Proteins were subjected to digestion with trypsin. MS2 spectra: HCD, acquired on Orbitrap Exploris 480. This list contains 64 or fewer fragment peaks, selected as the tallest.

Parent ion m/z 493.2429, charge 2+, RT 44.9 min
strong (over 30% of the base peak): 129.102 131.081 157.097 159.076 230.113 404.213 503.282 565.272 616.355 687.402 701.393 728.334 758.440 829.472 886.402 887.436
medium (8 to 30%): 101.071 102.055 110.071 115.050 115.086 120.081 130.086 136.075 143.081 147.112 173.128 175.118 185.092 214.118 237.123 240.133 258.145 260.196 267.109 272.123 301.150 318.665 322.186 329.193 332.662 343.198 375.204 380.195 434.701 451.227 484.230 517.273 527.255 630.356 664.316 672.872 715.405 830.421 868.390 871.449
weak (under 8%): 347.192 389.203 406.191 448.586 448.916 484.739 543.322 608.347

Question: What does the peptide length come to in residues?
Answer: Number of residues: 8.

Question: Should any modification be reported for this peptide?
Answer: No modification to report.

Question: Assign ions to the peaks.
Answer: {"175.118": "y1", "322.186": "y2", "451.227": "y3", "565.272": "y4", "728.334": "y5", "886.402": "y7", "157.097": "b2", "258.145": "b3", "406.191": "y6-H2O++", "868.390": "y7-H2O", "434.701": "y7-H2O++", "240.133": "b3-H2O", "129.102": "a2", "484.230": "p-H2O++", "102.055": "imm(E)", "120.081": "imm(F)", "136.075": "imm(Y)"}

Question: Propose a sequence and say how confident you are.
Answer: {"VGTYNEFR": "99%"}
Probably co-isolated: RPDASHLASLTPGR, 3+, precursor 493.27. Ions: y3 329.193, b5 527.255, y5 543.322, y6 630.356, b6 664.316, y7 701.393